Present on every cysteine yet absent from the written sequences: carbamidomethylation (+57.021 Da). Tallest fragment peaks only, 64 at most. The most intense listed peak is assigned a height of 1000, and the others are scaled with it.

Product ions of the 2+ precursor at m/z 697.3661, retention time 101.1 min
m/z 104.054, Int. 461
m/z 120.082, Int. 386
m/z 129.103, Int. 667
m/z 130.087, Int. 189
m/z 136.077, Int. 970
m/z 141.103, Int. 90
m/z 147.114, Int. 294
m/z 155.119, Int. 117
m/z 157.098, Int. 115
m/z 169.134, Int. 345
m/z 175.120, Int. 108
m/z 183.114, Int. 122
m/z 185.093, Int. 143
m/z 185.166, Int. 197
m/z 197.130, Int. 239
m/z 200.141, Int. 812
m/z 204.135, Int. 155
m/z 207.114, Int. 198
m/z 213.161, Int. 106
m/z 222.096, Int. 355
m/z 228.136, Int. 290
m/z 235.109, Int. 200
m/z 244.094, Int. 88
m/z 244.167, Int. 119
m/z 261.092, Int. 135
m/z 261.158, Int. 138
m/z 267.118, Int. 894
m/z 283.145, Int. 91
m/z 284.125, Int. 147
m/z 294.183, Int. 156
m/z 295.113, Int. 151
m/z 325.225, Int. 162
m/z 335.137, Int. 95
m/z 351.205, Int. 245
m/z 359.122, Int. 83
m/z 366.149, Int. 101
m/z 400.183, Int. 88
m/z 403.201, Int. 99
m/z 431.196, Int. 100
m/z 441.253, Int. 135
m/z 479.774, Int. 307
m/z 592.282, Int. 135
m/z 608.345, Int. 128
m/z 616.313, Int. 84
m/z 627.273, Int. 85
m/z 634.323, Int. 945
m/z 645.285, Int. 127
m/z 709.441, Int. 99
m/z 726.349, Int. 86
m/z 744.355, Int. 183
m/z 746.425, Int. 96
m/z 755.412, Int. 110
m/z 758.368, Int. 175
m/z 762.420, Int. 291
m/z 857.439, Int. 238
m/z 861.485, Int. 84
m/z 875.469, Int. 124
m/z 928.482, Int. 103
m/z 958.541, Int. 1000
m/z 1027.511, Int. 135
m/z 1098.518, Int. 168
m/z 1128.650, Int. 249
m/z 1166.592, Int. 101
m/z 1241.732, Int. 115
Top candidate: NIYQGLIAMENK
Assignment confidence: good, 90%
PTMs: none; Elemental formula: C61H100N16O19S; Theoretical neutral mass: 1392.7071 Da; Precursor error: +7.5 ppm; Explained intensity: 28%; Bond coverage: 5 of 11; From protein: Large ribosomal subunit protein mL60 (CAALFM_C201740CA, Q5ALU1); Species: Candida albicans; Neutral mass: 1392.718 Da
Labelled peaks:
- Imm-M, 104.054
- y(1)-18, 129.103
- y(1)-17, 130.087
- Imm-Y, 136.077
- y(1), 147.114
- a(2), 200.141
- b(2), 228.136
- y(2), 261.158
- y(5), 592.282
- y(8), 875.469
- y(10), 1166.592

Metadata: The sample analysed here came from Candida albicans. Recorded for this sample: material: isolated mitochondria; extract: FASP trypsin digest. Digestion protease: trypsin. Note that the data were acquired on LTQ Orbitrap Elite with HCD fragmentation.